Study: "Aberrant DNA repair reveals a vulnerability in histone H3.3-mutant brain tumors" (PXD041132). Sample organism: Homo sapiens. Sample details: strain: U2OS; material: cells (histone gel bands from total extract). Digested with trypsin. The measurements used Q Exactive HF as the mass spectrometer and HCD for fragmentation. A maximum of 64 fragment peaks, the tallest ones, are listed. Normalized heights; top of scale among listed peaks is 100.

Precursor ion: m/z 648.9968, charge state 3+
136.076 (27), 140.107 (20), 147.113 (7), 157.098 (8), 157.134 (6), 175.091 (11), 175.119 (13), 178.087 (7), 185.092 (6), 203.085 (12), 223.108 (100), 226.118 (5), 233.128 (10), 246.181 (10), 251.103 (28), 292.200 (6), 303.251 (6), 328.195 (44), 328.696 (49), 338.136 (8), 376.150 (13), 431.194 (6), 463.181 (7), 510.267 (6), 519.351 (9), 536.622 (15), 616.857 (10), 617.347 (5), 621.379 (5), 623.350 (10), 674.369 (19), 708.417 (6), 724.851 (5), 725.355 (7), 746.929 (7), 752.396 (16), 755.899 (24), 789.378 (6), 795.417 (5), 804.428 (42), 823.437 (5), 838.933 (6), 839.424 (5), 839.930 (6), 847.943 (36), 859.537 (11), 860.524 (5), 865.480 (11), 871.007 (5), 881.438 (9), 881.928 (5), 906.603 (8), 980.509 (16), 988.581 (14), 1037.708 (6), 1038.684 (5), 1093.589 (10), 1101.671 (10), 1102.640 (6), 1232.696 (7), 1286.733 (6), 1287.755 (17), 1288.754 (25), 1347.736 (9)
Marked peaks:
  147.113 y1 +K
  246.181 y2 +V
  859.537 y7
  988.581 y8 +E
  1101.671 y9 +L
  1232.696 y10 +M
  616.857 y10(2+)
  1347.736 y11 +D
  674.369 y11(2+)
  755.899 y12(2+) +Y
  804.428 y13(2+) +P
  536.622 y13(3+)
  847.943 y14(2+) +S
  251.103 b2 +SY
  338.136 b3 +S
  795.417 y13-18(2+)
  838.933 y14-18(2+)
  839.424 y14-17(2+)
  223.108 a2
  157.098 internal-SP-28
  185.092 internal-SP
  376.150 internal-PYD
  463.181 internal-SPYD
  136.076 immonium Y
  839.930 y14-17(2+) isotope
ID: SYSPYDMLESIRKEVK
ID confidence: 0.99
Runners-up: none
Theoretical neutral mass: 1943.9663 Da
Error: +1.2 ppm
Bond coverage: 10 of 15
Looks chimeric with: MALDIEIATYR (2+), giving y1 175.119, b2 203.085, b4 431.194, y4 510.267, y5 623.350, y6 752.396, y7 865.480, y8 980.509, y9 1093.589